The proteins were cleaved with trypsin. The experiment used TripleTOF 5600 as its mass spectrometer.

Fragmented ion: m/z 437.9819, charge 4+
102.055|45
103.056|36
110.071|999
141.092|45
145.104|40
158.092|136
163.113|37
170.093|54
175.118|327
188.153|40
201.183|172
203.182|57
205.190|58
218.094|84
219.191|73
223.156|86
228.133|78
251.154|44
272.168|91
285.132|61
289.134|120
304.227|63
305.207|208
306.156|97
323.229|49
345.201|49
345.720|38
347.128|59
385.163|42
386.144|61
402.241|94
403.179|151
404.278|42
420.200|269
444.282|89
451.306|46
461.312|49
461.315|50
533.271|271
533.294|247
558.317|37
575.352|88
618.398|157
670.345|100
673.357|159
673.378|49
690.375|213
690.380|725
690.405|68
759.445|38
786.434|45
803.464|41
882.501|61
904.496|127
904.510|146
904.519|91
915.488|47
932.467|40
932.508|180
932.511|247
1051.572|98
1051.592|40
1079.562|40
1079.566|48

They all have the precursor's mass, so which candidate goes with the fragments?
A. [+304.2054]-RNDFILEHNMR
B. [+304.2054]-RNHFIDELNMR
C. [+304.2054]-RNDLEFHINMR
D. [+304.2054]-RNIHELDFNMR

Answer C: [+304.2054]-RNDLEFHINMR. A count of matched b and y ions gives 6 for A, 6 for B, 12 for C and 5 for D.

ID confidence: very high, 99%
Annotation:
  175.12 y1
  306.16 y2
  420.20 y3
  533.29 y4
  670.35 y5
  461.32 b1
  575.35 b2
  690.38 b3
  803.46 b4
  402.24 b4^2
  932.51 b5
  1079.57 b6
  158.09 y1-17
  289.13 y2-17
  403.18 y3-17
  673.36 b3-17
  786.43 b4-17
  915.49 b5-17
  904.51 a5
  228.13 int IN
  285.13 int FH
  102.06 Imm-E
  110.07 Imm-H